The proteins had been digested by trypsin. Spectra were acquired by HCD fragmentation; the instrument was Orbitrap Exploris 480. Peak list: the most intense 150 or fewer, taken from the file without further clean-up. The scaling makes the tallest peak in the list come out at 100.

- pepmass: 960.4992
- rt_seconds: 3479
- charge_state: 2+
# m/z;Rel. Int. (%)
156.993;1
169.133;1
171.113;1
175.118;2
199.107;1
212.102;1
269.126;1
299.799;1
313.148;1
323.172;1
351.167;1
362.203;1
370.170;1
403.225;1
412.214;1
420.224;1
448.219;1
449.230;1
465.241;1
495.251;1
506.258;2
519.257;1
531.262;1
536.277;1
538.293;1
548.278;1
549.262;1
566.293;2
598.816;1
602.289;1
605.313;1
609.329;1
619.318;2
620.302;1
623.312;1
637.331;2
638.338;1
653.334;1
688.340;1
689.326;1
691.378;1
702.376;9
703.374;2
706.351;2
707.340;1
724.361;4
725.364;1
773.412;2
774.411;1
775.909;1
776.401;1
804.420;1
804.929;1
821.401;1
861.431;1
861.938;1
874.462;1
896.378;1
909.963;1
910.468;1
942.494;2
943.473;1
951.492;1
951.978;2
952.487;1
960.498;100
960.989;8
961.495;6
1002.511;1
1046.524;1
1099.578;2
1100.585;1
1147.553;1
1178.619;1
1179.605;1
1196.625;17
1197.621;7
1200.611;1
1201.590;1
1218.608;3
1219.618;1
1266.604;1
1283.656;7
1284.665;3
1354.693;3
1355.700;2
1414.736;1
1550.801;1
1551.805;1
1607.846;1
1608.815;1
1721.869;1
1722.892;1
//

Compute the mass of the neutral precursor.
A neutral mass of 1918.984 Da follows from (m/z − 1.00728) × 2.

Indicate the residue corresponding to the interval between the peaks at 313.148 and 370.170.
A difference of 57.022 is observed; it matches glycine (G), residue mass 57.021.

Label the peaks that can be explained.
171.11 a2 | 199.11 b2 | 212.10 internal-PN | 313.15 b3 | 323.17 internal-PPQ | 362.20 y3 | 370.17 b4 | 449.23 y4 | 465.24 internal-PNGPV | 495.25 internal-PPQTA | 506.26 y5 | 536.28 internal-PNGPVA | 538.29 a6 | 548.28 b6-H2O | 549.26 b6-NH3 | 566.29 b6 | 598.82 y12^2 | 619.32 b7-H2O | 620.30 b7-NH3 | 637.33 b7 | 638.34 b7 13C | 702.38 y7 | 703.37 y7 13C | 706.35 b8-H2O | 707.34 b8-NH3 | 724.36 b8 | 725.36 b8 13C | 773.41 y8 | 774.41 y8 13C | 775.91 y16^2 | 804.42 y17^2 | 821.40 b9 | 861.43 y18^2 | 861.94 y18^2 13C | 874.46 y9 | 909.96 y19^2 | 910.47 y19^2 13C | 951.49 precursor-H2O^2 | 951.98 precursor-NH3^2 | 952.49 precursor-NH3^2 13C | 960.50 precursor^2 | 1002.51 y10 | 1046.52 b11 | 1099.58 y11 | 1100.59 y11 13C | 1178.62 y12-H2O | 1179.61 y12-NH3 | 1196.63 y12 | 1197.62 y12 13C | 1200.61 b13-H2O | 1201.59 b13-NH3 | 1218.61 b13 | 1219.62 b13 13C | 1283.66 y13 | 1284.67 y13 13C | 1354.69 y14 | 1355.70 y14 13C | 1414.74 b15 | 1550.80 y16 | 1551.81 y16 13C | 1607.85 y17 | 1721.87 y18

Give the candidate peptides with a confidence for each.
1. TPNGPVASPPQTAPVGSSQK, 99%

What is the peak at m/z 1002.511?
The m/z 1002.511 peak is y10, meaning the last 10 residues (QTAPVGSSQK), charge 1+.

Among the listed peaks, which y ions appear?
y3, y4, y5, y7, y8, y9, y10, y11, y12, y13, y14, y16, y17, y18 and y19.

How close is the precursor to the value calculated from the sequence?
The error is +4.7 ppm, given a calculated m/z of 960.4947.

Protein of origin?
Transmembrane protein (RL3767, Q1MCS3, Rhizobium johnstonii), residues 650 to 669; the same sequence is also encoded elsewhere (other genes: 3).